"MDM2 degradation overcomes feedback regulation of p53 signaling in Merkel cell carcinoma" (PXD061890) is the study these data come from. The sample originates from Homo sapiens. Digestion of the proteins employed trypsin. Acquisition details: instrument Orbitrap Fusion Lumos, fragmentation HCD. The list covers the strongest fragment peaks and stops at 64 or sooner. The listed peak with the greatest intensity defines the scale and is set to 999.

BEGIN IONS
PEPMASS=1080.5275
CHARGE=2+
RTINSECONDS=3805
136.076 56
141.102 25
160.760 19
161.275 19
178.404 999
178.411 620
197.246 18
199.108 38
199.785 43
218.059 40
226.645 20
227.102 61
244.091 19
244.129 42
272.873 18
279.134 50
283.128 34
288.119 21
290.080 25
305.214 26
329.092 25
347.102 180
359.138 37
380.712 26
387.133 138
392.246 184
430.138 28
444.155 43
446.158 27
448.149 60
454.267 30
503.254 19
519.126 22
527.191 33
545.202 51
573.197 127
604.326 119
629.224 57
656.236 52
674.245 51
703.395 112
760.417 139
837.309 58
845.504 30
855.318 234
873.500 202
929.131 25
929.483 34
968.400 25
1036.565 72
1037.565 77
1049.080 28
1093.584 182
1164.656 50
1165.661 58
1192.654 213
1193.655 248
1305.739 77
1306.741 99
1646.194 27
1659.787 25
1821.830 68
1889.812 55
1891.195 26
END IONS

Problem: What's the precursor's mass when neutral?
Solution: The calculation (m/z − 1.00728) × 2 returns 2159.040 Da.

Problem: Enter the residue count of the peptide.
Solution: The peptide is 17 residues long.

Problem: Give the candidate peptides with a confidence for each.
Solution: (+304.21)-SPDVGLYGVIPEC(+57.02)GETY
Match confidence: 99%

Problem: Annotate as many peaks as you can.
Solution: y2 = 283.128, y5 = 629.224, y7 = 855.318, y8 = 968.400, b1 = 392.246, b3 = 604.326, b4 = 703.395, b5 = 760.417, b6 = 873.500, b7 = 1036.565, b8 = 1093.584, b9 = 1192.654, b10 = 1305.739, y7-H2O = 837.309, a6 = 845.504, a9 = 1164.656, int. GET = 288.119, int. EC(+57.02)G-H2O = 329.092, int. EC(+57.02)G = 347.102, int. PEC(+57.02) = 387.133, int. PEC(+57.02)G = 444.155, int. C(+57.02)GET = 448.149, int. PEC(+57.02)GE = 573.197, int. PEC(+57.02)GET = 674.245, immonium Y = 136.076, cleaved tag = 305.214, b7 iso1 = 1037.565, a9 iso1 = 1165.661, b9 iso1 = 1193.655, b10 iso1 = 1306.741

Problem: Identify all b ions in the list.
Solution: b1, b3, b4, b5, b6, b7, b8, b9 and b10.

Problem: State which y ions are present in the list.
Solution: y2, y5, y7 and y8.